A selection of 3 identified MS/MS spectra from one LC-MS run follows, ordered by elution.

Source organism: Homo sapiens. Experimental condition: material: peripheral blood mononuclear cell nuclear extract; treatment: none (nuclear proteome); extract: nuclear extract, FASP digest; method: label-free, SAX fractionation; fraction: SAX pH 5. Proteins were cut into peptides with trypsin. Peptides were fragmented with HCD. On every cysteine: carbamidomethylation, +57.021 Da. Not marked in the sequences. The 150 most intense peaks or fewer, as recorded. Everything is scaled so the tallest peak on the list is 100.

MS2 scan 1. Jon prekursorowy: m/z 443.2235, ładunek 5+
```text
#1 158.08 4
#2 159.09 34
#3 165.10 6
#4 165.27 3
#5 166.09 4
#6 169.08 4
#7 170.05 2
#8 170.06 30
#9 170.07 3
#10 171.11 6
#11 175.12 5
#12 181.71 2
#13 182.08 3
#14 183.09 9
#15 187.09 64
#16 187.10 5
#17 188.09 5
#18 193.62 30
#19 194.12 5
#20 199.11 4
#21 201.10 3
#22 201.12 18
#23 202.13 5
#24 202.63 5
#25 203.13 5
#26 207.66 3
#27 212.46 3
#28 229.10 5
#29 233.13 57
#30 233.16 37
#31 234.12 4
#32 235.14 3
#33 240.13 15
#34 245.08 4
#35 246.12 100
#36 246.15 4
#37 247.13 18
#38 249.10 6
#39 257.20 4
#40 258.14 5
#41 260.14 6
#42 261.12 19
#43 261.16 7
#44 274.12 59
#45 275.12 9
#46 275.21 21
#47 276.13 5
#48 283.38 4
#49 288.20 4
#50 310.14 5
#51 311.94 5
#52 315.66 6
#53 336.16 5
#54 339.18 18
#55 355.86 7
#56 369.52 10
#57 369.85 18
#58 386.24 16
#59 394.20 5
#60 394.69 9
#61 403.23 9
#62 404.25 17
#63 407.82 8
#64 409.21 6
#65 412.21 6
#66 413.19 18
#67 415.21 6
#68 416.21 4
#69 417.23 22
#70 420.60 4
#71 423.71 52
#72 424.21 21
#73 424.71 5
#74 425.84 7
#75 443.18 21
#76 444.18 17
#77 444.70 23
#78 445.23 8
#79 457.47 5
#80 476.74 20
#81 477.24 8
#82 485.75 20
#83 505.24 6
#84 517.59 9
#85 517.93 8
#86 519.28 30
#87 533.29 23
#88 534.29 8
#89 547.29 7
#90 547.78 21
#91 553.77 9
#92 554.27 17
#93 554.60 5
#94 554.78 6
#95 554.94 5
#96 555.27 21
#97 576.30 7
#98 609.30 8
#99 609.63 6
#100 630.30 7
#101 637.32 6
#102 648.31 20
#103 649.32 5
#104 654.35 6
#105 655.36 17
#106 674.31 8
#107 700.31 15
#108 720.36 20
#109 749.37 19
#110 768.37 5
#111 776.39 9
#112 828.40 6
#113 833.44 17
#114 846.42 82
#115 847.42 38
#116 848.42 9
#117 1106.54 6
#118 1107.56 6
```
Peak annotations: y2 +KK 275.21, y3 +E 404.25, y3^2 202.63, y4 +D 519.28, y4^2 260.14, y5 +E 648.31, y6 +T 749.37, y7 +P 846.42, y7^2 423.71, y8^2 +Y 505.24, y10^3 +HP 415.21, y13^3 +HIG 517.59, y15^3 +FQ 609.30, b2 +SW 274.12, b9 1106.54, b9^2 553.77, b9^3 369.52, y2-H2O 257.20, y3-H2O 386.24, y3-H2O^2 193.62, y5-H2O 630.30, y5-H2O^2 315.66, y7-H2O 828.40, b8-NH3^2 476.74, a2 246.12, internal IG 171.11, internal PT 199.11, internal PY-CO 233.13, internal LF-CO 233.16, internal EK-H2O 240.13, internal ED 245.08, internal EK 258.14, internal PY 261.12, internal LF 261.16, internal FQ 276.13, internal FQH 413.19, internal PTED 443.18, internal HIGH 445.23, internal PTEDEK 700.31, imm W 159.09, y3-H2O^2+i 194.12, a2+i 247.13, b2+i 275.12, y7^2+i 424.21, y7^2+2i 424.71, b8-NH3^2+i 477.24, y13^3+i 517.93, y15^3+i 609.63, y5+i 649.32, y7+i 847.42, y7+2i 848.42
Potential peptides:
1. SWLFQHIGHPYPTEDEKK: 0.99
Precursor mass error: +2.8 ppm
Organism: Homo sapiens

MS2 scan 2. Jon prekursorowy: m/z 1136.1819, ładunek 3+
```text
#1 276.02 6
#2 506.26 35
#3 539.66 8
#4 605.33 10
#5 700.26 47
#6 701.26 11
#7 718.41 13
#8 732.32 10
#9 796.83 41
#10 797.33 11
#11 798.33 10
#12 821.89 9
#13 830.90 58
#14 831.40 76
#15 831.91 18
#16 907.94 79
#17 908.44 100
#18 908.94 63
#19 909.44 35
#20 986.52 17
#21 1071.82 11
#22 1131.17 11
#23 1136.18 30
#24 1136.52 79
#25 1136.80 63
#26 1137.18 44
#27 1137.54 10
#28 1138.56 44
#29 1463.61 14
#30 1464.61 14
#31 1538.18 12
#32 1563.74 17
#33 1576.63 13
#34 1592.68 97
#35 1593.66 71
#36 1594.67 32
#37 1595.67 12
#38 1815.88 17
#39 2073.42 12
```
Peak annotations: y5 506.26, y6 +V 605.33, y7 +L 718.41, y9 +MH 986.52, y14 1563.74, y15^2 +P 830.90, y17^2 +PG 907.94, b5 700.26, b12 1463.61, b12^2 732.32, b13 +E 1592.68, b13^2 796.83, y15-H2O^2 821.89, precursor^3 1136.18, b13^2+i 797.33, y15^2+i 831.40, y15^2+2i 831.91, y17^2+i 908.44, y17^2+2i 908.94, y17^2+3i 909.44, precursor^3+i 1136.52, b12+i 1464.61
Potential peptides:
1. KCCNHPYLFDGAEPGPPYTTDMHLVTNSGK: 0.90
Precursor mass error: +0.6 ppm
Organism: Homo sapiens

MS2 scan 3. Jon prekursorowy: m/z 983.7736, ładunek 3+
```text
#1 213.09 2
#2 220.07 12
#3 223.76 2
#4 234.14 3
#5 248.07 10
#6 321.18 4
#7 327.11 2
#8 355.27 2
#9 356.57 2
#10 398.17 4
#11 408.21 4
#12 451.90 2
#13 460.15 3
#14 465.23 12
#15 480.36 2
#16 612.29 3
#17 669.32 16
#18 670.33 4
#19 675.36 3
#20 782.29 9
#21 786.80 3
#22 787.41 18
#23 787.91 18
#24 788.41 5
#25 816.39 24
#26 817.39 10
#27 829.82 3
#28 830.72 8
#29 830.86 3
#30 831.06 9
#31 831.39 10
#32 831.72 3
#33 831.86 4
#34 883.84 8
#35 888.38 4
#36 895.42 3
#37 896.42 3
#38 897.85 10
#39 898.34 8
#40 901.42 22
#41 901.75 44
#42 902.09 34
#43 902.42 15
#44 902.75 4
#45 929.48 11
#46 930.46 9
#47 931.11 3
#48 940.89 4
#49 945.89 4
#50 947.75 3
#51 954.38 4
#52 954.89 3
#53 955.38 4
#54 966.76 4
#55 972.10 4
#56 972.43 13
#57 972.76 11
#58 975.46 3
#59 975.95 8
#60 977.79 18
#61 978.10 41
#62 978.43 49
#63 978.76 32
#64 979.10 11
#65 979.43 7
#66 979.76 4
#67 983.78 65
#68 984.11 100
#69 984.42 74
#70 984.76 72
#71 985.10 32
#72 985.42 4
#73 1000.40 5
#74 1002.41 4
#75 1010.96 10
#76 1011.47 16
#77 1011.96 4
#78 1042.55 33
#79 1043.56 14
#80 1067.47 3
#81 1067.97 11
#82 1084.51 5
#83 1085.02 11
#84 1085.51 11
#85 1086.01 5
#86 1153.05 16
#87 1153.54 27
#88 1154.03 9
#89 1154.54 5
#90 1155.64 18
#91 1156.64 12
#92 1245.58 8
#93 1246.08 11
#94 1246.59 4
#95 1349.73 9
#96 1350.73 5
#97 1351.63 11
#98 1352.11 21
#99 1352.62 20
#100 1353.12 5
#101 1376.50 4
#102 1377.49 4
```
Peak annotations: y2 +SK 234.14, y3 +S 321.18, y4 +S 408.21, y5 +G 465.23, y6 +F 612.29, y7 +G 669.32, y8 +F 816.39, y9 +I 929.48, y10 +L 1042.55, y11 +L 1155.64, y13 +GH 1349.73, y13^2 675.36, y15^2 +SH 787.41, y18^2 +CTD 975.46, y20^2 +FA 1084.51, y21^2 +H 1153.05, y23^2 +GQ 1245.58, y25^2 +PD 1351.63, y25^3 901.42, b2 +CS 248.07, b4 +PD 460.15, b7 +GQH 782.29, b9 +FA 1000.40, b12 +CTD 1376.50, b16^2 897.85, b17^2 +L 954.38, b19^2 +LI 1067.47, b3-H2O 327.11, b18-NH3^2 1002.41, a2 220.07, precursor-NH3^3 978.10, precursor^3 983.78, internal PD 213.09, internal PDGQ 398.17, y7+i 670.33, y15^2+i 787.91, y15^2+2i 788.41, y8+i 817.39, y25^3+i 901.75, y25^3+2i 902.09, y25^3+3i 902.42, b17^2+i 954.89, precursor-NH3^3+i 978.43, precursor-NH3^3+2i 978.76, precursor^3+i 984.11, y10+i 1043.56, y20^2+i 1085.02, y20^2+2i 1085.51, y20^2+3i 1086.01, y21^2+i 1153.54, y11+i 1156.64, y23^2+i 1246.08, y23^2+2i 1246.59, y13+i 1350.73, b12+i 1377.49
Potential peptides:
1. CSPDGQHFACTDSHGHLLIFGFGSSSK: 0.99
Precursor mass error: +0.7 ppm
Organism: Homo sapiens